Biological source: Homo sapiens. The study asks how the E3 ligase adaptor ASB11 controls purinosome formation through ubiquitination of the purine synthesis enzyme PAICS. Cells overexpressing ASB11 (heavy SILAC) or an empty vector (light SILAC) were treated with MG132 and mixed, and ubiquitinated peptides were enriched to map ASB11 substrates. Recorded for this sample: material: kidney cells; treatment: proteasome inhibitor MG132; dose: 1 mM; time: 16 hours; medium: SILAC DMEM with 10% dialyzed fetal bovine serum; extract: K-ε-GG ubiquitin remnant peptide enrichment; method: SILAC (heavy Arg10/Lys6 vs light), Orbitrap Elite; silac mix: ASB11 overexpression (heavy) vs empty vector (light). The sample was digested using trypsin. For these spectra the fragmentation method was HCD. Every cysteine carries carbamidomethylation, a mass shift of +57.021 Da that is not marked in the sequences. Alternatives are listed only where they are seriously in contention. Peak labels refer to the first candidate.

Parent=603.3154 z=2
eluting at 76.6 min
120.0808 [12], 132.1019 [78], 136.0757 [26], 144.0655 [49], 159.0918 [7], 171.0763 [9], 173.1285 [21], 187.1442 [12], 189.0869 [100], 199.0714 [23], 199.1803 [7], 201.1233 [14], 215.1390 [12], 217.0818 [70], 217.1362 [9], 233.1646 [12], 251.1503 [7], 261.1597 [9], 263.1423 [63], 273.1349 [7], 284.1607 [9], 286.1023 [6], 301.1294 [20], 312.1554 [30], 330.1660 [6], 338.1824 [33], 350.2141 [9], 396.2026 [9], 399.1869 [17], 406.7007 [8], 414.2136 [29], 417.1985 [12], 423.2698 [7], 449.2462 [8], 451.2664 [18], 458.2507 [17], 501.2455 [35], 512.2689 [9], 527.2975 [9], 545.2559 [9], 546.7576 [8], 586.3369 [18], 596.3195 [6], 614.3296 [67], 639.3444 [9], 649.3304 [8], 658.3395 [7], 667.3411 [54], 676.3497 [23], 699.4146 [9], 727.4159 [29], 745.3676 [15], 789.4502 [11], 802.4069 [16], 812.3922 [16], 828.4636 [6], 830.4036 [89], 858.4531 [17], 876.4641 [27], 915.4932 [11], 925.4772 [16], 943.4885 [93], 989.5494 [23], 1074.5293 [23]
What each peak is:
m/z 132.1019: y1
m/z 136.0757: imm. Y
m/z 173.1285: internal LS-CO
m/z 187.1442: internal TL-CO
m/z 189.0869: a2
m/z 199.0714: b2-H2O
m/z 201.1233: internal LS
m/z 215.1390: internal TL
m/z 217.0818: b2
m/z 251.1503: internal IH
m/z 263.1423: y2
m/z 273.1349: internal HY-CO
m/z 301.1294: internal HY
m/z 312.1554: b3-H2O
m/z 330.1660: b3
m/z 338.1824: internal SIH
m/z 399.1869: b4-H2O
m/z 406.7007: b7-H2O^2
m/z 414.2136: internal IHY
m/z 417.1985: b4
m/z 451.2664: internal LSIH
m/z 501.2455: internal SIHY
m/z 512.2689: b5-H2O
m/z 527.2975: internal IHYL
m/z 545.2559: internal HYLM
m/z 639.3444: a6
m/z 649.3304: b6-H2O
m/z 667.3411: b6
m/z 676.3497: y5
m/z 802.4069: a7
m/z 812.3922: b7-H2O
m/z 830.4036: b7
m/z 858.4531: y7-H2O
m/z 876.4641: y7
m/z 915.4932: a8
m/z 925.4772: b8-H2O
m/z 943.4885: b8
m/z 989.5494: y8
m/z 1074.5293: b9
Candidate sequences:
- DTLSIHYLML (confidence 99%)
PTMs: none; Molecular formula: C55H88N12O16S; Explained intensity: 75%; Bonds covered: 8 of 9; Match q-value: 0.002; From protein: Isoleucine--tRNA ligase, cytoplasmic (IARS1, P41252); Protein positions: 797-806; Protein's organism: Homo sapiens; Observed mass: 1204.616 Da; Order not fixed by the main ion series: D1-T2